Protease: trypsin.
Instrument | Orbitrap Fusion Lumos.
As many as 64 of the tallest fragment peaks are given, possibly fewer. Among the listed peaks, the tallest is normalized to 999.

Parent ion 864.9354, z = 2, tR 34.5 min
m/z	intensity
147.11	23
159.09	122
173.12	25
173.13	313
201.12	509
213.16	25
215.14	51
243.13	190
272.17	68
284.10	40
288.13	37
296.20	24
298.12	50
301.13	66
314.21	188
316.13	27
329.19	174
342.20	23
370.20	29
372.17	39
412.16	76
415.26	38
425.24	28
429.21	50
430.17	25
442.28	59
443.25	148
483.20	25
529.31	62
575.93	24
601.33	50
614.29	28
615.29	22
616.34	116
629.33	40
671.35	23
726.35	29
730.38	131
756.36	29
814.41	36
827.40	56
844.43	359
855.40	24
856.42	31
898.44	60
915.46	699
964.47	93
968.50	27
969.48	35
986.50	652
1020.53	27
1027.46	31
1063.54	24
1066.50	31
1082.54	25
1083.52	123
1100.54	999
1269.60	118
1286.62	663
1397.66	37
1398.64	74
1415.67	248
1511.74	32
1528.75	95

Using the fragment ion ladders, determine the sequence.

Neutral precursor mass: 1727.856 Da, from m/z 864.9354 at charge 2+.

y ions in order from the C-terminus, measured from water plus a proton (19.018):
y2 272.17: +253.15 = a gap, perhaps P + R
y3 329.19: +57.02 = G
y4 442.28: +113.09 = L/I
y5 529.31: +87.03 = S
y6 616.34: +87.03 = S
y7 730.38: +114.04 = N
y8 844.43: +114.05 = N
y9 915.46: +71.03 = A
y10 986.50: +71.04 = A
y11 1100.54: +114.04 = N
y12 1286.62: +186.08 = W
y13 1415.67: +129.05 = E
y14 1528.75: +113.08 = L/I
Last y ion to MH+: 200.11 = a gap, perhaps L/I + S, or T + V

b series (read from the N-terminus; start 1.007, a proton):
b2 201.12: +200.11 = a gap, perhaps L/I + S, or T + V
b3 314.21: +113.09 = L/I
b4 443.25: +129.04 = E
b5 629.33: +186.08 = W
b7 814.41: +185.08 = a gap, perhaps A + N, or G + Q

That gives [200.11]LEWNAANNSSLG[253.15]; these steps do not settle the rest. L stands for leucine or isoleucine, which have the same mass.

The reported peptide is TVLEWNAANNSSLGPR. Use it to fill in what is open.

200.11 Da is TV, whose residues add up to 200.116.
253.15 Da is PR, whose residues add up to 253.154.
The whole peptide comes to 1727.859 Da, against 1727.856 measured.

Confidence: 0.99
Identified fragments: 1100.54 (y11), 915.46 (y9), 1286.62 (y12), 986.50 (y10), 201.12 (b2), 844.43 (y8), 173.13 (a2), 1415.67 (y13), 243.13 (LE internal), 314.21 (b3), 329.19 (y3), 443.25 (b4), 730.38 (y7), 1083.52 (y11-NH3), 159.09 (imm W), 616.34 (y6), 1528.75 (y14), 412.16 (EWN-H2O internal), 1398.64 (y13-NH3), 272.17 (y2), 301.13 (WN internal), 529.31 (y5), 898.44 (y9-NH3), 442.28 (y4), 827.40 (y8-NH3), 215.14 (LE-CO internal), 298.12 (EW-H2O internal), 601.33 (a5), 429.21 (LEW internal), 629.33 (b5), 372.17 (WNA internal), 415.26 (a4), 288.13 (EW-CO internal), 1397.66 (y13-H2O), 814.41 (b7), 969.48 (y10-NH3), 1511.74 (y14-NH3), 856.42 (p-NH3(2+)), 756.36 (y14-NH3(2+)), 726.35 (b6-NH3), 425.24 (b4-H2O), 316.13 (EW internal), 213.16 (VL internal), 1082.54 (y11-H2O), 430.17 (EWN internal), 296.20 (b3-H2O), 342.20 (VLE internal)